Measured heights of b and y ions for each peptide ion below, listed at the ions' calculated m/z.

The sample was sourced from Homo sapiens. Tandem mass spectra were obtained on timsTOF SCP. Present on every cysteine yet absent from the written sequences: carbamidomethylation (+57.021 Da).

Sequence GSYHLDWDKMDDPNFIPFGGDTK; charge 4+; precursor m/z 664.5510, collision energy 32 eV
841.398[100] <y15++>
732.298[89] <b12++>
673.294[82] <b6+>
721.352[60] <y7+>
911.380[60] <b15++>
361.179[58] <y7++>
859.373[57] <b7+>
967.923[47] <b16++>
477.230[42] <y5+>
837.846[37] <b14++>
624.299[32] <y6+>
248.160[31] <y2+>
445.183[25] <b4+>
974.400[19] <b8+>
834.436[17] <y8+>

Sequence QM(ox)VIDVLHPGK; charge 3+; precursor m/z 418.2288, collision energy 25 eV
551.330[100] <y5+>
301.187[86] <y3+>
439.758[74] <y8++>
553.787[74] <b10++>
383.216[57] <y7++>
375.170[55] <b3+>
489.293[54] <y9++>
765.425[51] <y7+>
603.281[40] <b5+>
276.101[38] <b2+>
438.246[34] <y4+>
650.398[33] <y6+>
702.349[31] <b6+>
525.276[30] <b9++>
878.509[26] <y8+>
815.433[20] <b7+>

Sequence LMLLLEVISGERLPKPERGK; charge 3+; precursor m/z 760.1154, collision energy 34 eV
847.981[100] <y15++>
540.835[92] <y9++>
783.460[88] <y14++>
904.523[88] <y16++>
714.426[85] <y6+>
677.892[79] <b12++>
961.065[79] <y17++>
471.300[72] <b4+>
358.216[71] <b3+>
812.495[53] <b7+>
1012.611[50] <b9+>
245.132[9] <b2+>

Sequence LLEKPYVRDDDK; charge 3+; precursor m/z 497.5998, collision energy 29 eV
504.243[100] <y8++>
227.175[54] <b2+>
672.843[38] <b11++>
262.140[36] <y2+>
377.167[35] <y3+>
1007.479[35] <y8+>
581.366[33] <b5+>
568.291[33] <y9++>
747.363[29] <y6+>
615.330[28] <b10++>
689.354[26] <y11++>
632.812[25] <y10++>
910.427[23] <y7+>
648.295[20] <y5+>

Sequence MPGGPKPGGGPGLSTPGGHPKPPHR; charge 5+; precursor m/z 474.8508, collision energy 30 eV
506.283[100] <y4+>
731.431[94] <y6+>
495.745[91] <b12++>
990.483[86] <b12+>
552.287[85] <b13++>
540.297[80] <y10++>
409.231[79] <y3+>
418.708[68] <b10++>
491.770[59] <y9++>
463.259[57] <y8++>
568.291[51] <b6+>
665.344[51] <b7+>
590.820[44] <y11++>
634.336[44] <y12++>
434.749[43] <y7++>
634.378[42] <y5+>
836.408[39] <b10+>
719.389[39] <y14++>
722.365[37] <b8+>
312.178[36] <y2+>
820.404[35] <b19++>
723.364[35] <b17++>
366.219[32] <y6++>
925.511[28] <y8+>
982.533[28] <y9+>
1079.586[14] <y10+>
868.490[10] <y7+>

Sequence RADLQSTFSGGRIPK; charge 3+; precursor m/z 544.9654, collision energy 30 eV
695.365[100] <b13++>
772.395[86] <b7+>
584.315[73] <b5+>
671.347[65] <b6+>
1049.574[59] <y10+>
456.257[52] <b4+>
861.494[41] <y8+>
714.426[21] <y7+>
627.394[15] <y6+>

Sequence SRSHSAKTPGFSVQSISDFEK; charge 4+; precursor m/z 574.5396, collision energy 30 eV
622.313[100] <b12++>
671.847[77] <b13++>
428.225[74] <b8++>
578.797[73] <b11++>
570.283[69] <y10++>
423.224[59] <y3+>
555.263[59] <b5+>
672.328[57] <y12++>
625.283[54] <y5+>
779.392[47] <b15++>
738.367[46] <y6+>
771.378[41] <y14++>
825.399[39] <y7+>
468.231[38] <b4+>
953.457[28] <y8+>
855.443[27] <b8+>
538.251[18] <y4+>
626.300[13] <b6+>

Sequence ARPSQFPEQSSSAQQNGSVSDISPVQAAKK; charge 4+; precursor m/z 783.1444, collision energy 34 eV
521.259[100] <b9++>
457.230[70] <b8++>
687.357[59] <b6+>
564.775[57] <b10++>
815.384[43] <b15++>
540.289[39] <b5+>
1041.511[38] <b9+>
828.494[32] <y8+>
913.453[7] <b8+>

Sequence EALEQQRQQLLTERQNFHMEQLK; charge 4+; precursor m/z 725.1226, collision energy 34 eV
1022.026[100] <y16++>
862.458[68] <b14++>
837.425[64] <y13++>
926.487[60] <b15++>
466.737[55] <y7++>
785.397[53] <y6+>
556.278[50] <b9++>
957.996[50] <y15++>
983.509[45] <b16++>
443.214[44] <b4+>
893.967[44] <y14++>
612.820[42] <b10++>
492.249[40] <b8++>
648.339[36] <y5+>
517.298[32] <y4+>
784.407[28] <b13++>
699.331[26] <b6+>
314.171[26] <b3+>
780.883[26] <y12++>
669.362[22] <b11++>
983.490[20] <b8+>
665.838[5] <y10++>

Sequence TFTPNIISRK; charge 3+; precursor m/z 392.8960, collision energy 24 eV
390.246[100] <y3+>
414.259[69] <y7++>
249.123[67] <b2+>
503.330[66] <y4+>
464.782[39] <y8++>
730.457[35] <y6+>
561.267[35] <b5+>
616.414[31] <y5+>
827.510[5] <y7+>

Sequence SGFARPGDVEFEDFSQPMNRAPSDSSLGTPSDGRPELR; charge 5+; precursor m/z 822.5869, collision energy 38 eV
704.312[100] <b13++>
692.863[92] <y13++>
649.347[85] <y12++>
885.935[85] <y17++>
519.267[80] <b5+>
508.743[70] <b10++>
1016.480[68] <b10+>
592.805[62] <y11++>
465.244[50] <y8++>
514.298[43] <y4+>
292.129[42] <b3+>
887.437[39] <b9+>
1163.548[38] <b11+>
788.369[33] <b8+>
1170.572[28] <y22++>
335.703[7] <y5++>
1547.220[7] <y28++>

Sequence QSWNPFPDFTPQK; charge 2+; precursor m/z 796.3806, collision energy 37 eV
516.220[100] <b4+>
979.488[97] <y8+>
832.420[86] <y7+>
1190.584[81] <y10+>
760.341[61] <b6+>
372.224[47] <y3+>
1076.541[41] <y9+>

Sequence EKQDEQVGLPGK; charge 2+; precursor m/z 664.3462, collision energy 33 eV
301.187[100] <y3+>
570.361[84] <y6+>
471.293[83] <y5+>
386.203[78] <b3+>
414.271[67] <y4+>
501.230[43] <b4+>
1070.548[39] <y10+>
258.145[32] <b2+>
630.273[29] <b5+>
914.421[28] <b8+>
827.462[27] <y8+>
857.400[26] <b7+>
942.489[24] <y9+>
698.420[21] <y7+>
1124.558[19] <b10+>
1027.505[17] <b9+>
758.332[15] <b6+>

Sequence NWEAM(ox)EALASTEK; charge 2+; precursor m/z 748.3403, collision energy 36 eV
301.130[100] <b2+>
430.172[70] <b3+>
501.209[63] <b4+>
1032.446[53] <b9+>
535.272[44] <y5+>
961.408[44] <b8+>
848.436[42] <y8+>
1066.509[18] <y10+>